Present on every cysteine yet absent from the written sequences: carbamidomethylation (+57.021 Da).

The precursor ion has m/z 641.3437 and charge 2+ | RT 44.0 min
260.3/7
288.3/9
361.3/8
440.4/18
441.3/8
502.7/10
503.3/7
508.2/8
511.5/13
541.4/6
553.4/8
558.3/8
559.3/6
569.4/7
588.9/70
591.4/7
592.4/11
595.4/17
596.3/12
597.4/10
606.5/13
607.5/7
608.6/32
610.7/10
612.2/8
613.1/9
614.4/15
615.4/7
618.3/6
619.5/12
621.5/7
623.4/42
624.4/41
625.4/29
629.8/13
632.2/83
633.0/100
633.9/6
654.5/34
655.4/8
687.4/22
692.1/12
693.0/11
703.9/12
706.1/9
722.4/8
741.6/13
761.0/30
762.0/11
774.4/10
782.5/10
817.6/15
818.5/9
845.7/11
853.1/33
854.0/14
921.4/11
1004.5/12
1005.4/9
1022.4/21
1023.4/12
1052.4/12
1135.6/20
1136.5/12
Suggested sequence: RSQSVESFTLK
Chance of being right: 99%
Molecular formula: C55H92N16O19 | Theoretical neutral mass: 1280.6725 Da | Precursor error: +0.3 ppm | Cleavages seen: 6 of 10 | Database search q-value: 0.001 | Observed mass: 1280.673 Da | Order not shown by the fragments: R1-V5
Labelled peaks:
mz,ion
632.2,precursor-H2O^2
687.4,b6
1022.4,b9
1135.6,b10
595.4,y5
1023.4,b9 M+1
1136.5,b10 M+1
1004.5,b9-H2O
921.4,b8
774.4,b7
361.3,y3
508.2,y4
558.3,b5
260.3,y2
541.4,b5-NH3

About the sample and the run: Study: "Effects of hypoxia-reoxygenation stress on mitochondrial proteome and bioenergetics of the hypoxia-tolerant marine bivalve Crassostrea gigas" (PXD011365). Species of origin: Magallana gigas. Sample conditions: material: gill mitochondria; extract: phosphoprotein-enriched mitochondrial proteins. Proteins were proteolysed with trypsin. The technique used to fragment the peptides was CID. Fragments were measured at unit resolution, so match them within 0.5 m/z.